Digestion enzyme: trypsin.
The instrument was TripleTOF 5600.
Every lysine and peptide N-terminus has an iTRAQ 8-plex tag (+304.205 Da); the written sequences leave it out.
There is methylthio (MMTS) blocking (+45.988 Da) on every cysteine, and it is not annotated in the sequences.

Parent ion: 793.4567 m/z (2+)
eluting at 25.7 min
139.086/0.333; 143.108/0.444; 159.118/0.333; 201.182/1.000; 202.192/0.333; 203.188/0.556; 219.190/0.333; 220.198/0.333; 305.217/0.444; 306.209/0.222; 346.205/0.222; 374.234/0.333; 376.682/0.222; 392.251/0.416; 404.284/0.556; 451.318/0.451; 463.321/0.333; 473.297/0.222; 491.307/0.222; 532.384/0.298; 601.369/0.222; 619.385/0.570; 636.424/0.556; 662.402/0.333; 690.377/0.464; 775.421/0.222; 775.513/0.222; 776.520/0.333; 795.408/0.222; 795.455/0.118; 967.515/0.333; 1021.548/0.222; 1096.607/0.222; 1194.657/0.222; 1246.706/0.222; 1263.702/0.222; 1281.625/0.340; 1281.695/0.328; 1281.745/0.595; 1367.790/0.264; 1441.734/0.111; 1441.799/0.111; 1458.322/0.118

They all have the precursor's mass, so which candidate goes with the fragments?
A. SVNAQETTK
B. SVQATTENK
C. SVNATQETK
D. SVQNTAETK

The answer is B, SVQATTENK. Matched b and y ions by option: 4 for A, 6 for B, 4 for C and 4 for D.

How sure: 0.98
Identified fragments:
ion	m/z
y(1)	451.318
b(1)	392.251
a(2)	463.321
b(2)-18	473.297
b(2)	491.307
b(3)-18	601.369
b(7)	1021.548
y(8)	1194.657
y(4)	795.455